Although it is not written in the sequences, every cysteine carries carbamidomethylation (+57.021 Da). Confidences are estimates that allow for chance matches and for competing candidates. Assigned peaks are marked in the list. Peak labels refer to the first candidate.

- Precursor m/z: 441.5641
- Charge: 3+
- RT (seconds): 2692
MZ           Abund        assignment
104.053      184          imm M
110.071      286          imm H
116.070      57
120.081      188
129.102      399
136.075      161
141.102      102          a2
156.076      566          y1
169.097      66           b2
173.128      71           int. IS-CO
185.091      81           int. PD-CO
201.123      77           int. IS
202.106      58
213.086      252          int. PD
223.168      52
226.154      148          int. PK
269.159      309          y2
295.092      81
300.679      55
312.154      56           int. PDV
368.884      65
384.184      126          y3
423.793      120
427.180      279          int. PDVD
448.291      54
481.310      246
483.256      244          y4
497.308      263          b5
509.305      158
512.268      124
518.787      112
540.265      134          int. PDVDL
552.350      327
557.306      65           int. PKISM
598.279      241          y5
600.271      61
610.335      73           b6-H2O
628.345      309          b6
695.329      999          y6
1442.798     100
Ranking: {"APKISMPDVDLH": "99%"}
Modifications: none
Chemical formula: C58H95N15O18S
Theoretical neutral mass: 1321.6700 Da
Precursor error: +0.3 ppm
Intensity explained: 67%
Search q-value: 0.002
Source protein: AHNAK nucleoprotein (Ahnak, E9Q616)
Organism: Mus musculus
Precursor neutral mass: 1321.670 Da

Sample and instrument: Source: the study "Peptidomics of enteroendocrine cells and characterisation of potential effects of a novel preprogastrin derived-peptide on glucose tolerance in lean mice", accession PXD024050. Sampled organism(s): Mus musculus. Measurement was carried out with no protease digestion. These spectra were measured on Q Exactive.